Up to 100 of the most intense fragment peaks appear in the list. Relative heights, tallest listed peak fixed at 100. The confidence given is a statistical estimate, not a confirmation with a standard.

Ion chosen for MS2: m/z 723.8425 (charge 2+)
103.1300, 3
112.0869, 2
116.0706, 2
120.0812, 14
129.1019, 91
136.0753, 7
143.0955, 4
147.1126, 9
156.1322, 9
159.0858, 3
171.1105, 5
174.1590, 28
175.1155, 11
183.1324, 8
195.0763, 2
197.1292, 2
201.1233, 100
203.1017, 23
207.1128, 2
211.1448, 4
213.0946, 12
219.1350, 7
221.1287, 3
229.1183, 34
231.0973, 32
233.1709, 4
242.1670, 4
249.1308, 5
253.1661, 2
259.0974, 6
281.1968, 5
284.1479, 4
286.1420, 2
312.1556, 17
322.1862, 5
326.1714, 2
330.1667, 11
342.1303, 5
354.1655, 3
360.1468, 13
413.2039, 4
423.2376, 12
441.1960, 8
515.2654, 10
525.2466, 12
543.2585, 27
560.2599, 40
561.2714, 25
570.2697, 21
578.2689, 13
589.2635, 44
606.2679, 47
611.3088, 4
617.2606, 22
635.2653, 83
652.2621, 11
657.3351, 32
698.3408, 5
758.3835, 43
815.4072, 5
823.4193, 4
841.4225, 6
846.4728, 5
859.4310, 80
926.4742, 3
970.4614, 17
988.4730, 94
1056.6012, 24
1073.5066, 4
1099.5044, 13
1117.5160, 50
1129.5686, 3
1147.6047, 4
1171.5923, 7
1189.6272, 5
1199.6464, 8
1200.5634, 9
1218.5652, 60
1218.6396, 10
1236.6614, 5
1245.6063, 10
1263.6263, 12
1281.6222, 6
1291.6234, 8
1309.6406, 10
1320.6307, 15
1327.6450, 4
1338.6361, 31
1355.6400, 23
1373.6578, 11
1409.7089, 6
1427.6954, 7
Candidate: DITEETTSFTFR
Chance of being right: 99%
PTMs: none | Chemical formula: C63H95N15O24 | Calculated mass: 1445.6674 Da | Explained intensity: 43% | Cleavages seen: 8 of 11 | Order taken from the database: D1-I2, S8-F9, F11-R12
Matched peaks:
322.1862 y_2
423.2376 y_3
657.3351 y_5
758.3835 y_6
859.4310 y_7
988.4730 y_8
1117.5160 y_9
1218.5652 y_10
229.1183 b_2
330.1667 b_3
841.4225 y_7-H2O
970.4614 y_8-H2O
1099.5044 y_9-H2O
1200.5634 y_10-H2O
312.1556 b_3-H2O
441.1960 b_4-H2O
201.1233 a_2
203.1017 TT internal
231.0973 TE internal
112.0869 immonium R-NH3
120.0812 immonium F

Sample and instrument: Proteins were subjected to digestion with trypsin.